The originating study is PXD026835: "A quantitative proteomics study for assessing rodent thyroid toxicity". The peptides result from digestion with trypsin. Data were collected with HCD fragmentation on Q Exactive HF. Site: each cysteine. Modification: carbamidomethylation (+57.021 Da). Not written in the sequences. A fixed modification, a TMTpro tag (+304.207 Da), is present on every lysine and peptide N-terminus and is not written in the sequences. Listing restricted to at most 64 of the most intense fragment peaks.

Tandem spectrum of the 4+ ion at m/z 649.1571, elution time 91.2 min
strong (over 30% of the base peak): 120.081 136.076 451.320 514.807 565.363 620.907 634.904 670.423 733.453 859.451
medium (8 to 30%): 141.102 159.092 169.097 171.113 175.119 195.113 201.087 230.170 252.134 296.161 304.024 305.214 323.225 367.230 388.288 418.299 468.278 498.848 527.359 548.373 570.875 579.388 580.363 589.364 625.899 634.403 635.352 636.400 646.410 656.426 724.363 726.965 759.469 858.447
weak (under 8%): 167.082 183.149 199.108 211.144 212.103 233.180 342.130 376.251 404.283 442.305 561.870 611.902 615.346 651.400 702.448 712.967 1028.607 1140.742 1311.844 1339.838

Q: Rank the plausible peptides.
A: RPLLVLGSQALLPPTPANK
ID confidence: confident, 99%

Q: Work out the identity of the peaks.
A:
  141.102 internal-PA-CO
  169.097 internal-PA
  171.113 internal-LG
  183.149 internal-PL-CO
  195.113 internal-PP
  199.108 internal-PT
  211.144 internal-PL
  296.161 internal-PPT
  305.214 whole tag
  367.230 y4++
  442.305 b5++
  451.320 y1+
  498.848 b6++
  514.807 y7++
  527.359 b7++
  561.870 b8-H2O++
  565.363 y2+
  570.875 b8++
  625.899 b9-H2O++
  634.904 b9++
  636.400 y3+
  670.423 b10++
  726.965 b11++
  733.453 y4+
  1028.607 y7+
  1140.742 b8+
  1311.844 a10+
  1339.838 b10+

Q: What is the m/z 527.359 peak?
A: m/z 527.359 is labelled b7++, which refers to the first 7 residues (RPLLVLG), charge 2+.

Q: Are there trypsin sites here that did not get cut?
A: No.

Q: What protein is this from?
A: 2-hydroxyacyl-CoA lyase 2 (Ilvbl, A6K931), residues 325 to 343.

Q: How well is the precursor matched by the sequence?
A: Compared with the calculated m/z (649.1567), the error amounts to +0.6 ppm.